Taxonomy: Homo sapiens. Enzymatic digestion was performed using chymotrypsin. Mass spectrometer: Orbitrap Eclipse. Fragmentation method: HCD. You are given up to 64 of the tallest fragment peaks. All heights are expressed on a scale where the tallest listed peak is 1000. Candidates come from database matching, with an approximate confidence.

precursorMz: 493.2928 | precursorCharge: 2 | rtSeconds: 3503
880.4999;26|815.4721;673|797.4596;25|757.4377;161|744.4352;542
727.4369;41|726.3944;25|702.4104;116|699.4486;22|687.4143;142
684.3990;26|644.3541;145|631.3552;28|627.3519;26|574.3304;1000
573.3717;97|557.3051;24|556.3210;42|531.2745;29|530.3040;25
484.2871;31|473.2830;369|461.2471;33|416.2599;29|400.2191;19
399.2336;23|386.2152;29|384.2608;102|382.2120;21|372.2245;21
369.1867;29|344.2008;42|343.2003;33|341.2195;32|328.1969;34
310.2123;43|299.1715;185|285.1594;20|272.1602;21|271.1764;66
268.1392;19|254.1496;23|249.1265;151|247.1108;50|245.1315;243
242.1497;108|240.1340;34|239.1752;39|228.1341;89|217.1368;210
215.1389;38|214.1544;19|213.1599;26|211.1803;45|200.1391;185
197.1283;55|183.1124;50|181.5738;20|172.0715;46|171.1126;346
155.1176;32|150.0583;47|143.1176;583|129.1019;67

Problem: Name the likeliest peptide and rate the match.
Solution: GIAGITGARGL
Certainty: 99%
Alternative assignments: n/a

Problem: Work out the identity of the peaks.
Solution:
m/z 574.3304: y6
m/z 815.4721: y9
m/z 143.1176: a2
m/z 744.4352: y8
m/z 473.2830: y5
m/z 171.1126: b2
m/z 299.1715: b4
m/z 687.4143: y7
m/z 242.1497: b3
m/z 271.1764: a4
m/z 197.1283: internal-IT-H2O
m/z 556.3210: y6-H2O
m/z 215.1389: internal-IT
m/z 328.1969: y3-NH3
m/z 343.2003: internal-AGIT
m/z 484.2871: parent-H2O++
m/z 416.2599: y4
m/z 386.2152: internal-TGAR
m/z 797.4596: b9
m/z 557.3051: y6-NH3
m/z 399.2336: b9++
m/z 254.1496: internal-GIT-H2O
m/z 272.1602: internal-GIT
m/z 214.1544: a3

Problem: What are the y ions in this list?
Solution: y4, y5, y6, y7, y8 and y9.

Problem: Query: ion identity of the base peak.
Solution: Ion y6 is the peak at m/z 574.3304: the last 6 residues (TGARGL), charge 1+.

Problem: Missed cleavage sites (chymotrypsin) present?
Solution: No missed cleavages.